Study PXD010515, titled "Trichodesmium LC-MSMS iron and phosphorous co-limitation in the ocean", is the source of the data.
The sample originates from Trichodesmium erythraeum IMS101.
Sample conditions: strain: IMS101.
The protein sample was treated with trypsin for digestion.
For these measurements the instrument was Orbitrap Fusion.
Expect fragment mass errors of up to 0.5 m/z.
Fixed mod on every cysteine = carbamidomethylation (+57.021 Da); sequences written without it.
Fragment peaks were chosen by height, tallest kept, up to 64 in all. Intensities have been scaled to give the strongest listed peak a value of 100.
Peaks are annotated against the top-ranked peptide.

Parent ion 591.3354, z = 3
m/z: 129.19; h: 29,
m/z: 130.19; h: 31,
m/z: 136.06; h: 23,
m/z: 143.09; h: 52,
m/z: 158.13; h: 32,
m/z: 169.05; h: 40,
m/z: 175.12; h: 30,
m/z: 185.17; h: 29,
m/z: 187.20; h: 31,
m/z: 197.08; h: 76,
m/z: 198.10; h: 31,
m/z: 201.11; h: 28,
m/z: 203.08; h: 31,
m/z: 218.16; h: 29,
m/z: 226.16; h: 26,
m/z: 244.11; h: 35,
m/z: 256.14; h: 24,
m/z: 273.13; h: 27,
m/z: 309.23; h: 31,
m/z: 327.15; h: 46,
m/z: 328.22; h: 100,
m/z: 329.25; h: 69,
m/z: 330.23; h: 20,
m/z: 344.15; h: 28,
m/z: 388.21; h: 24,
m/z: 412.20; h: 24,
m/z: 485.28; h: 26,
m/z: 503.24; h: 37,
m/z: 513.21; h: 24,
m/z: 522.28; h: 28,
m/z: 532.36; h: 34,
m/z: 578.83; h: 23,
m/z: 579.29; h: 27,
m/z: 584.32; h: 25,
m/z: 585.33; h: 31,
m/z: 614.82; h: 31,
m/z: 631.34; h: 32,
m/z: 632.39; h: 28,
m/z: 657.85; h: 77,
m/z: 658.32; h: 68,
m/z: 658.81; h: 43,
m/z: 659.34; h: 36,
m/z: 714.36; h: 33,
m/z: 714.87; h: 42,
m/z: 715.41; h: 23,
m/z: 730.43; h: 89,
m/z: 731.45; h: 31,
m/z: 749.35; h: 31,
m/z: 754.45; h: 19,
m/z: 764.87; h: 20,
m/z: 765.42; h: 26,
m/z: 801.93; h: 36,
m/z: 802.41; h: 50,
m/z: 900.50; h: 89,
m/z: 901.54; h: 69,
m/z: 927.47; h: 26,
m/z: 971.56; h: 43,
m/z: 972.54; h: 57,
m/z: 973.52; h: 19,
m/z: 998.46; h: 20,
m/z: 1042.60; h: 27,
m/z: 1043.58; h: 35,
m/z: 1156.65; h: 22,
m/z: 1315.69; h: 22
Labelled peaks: 218.16: y2, 388.21: y4, 503.24: y5, 631.34: y6, 730.43: y7, 900.50: y9, 971.56: y10, 1156.65: y12, 579.29: y12^2+, 614.82: y13^2+, 657.85: y14^2+, 714.87: y15^2+, 765.42: y16^2+, 143.09: b2, 244.11: b3, 273.13: b6^2+, 201.11: y2-NH3, 485.28: y5-H2O, 226.16: b3-H2O, 327.15: b4-H2O, 522.28: y11^2+ or b12^2+, 1042.60: y11 or b12, 585.33: prec-H2O^3+, 731.45: y7 iso1
Potential peptides:
  AATTISANAAGIVKDAVAK, high, 99%
PTMs: none | Chemical formula: C76H134N22O26 | Monoisotopic mass: 1770.9840 Da | Intensity explained: 39% | Bond coverage: 13 of 18 | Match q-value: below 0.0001 | Organism: Trichodesmium erythraeum | Neutral mass: 1770.984 Da | Stretches of unproven order: N8-A9, G11-I12, A16-V17, A18-K19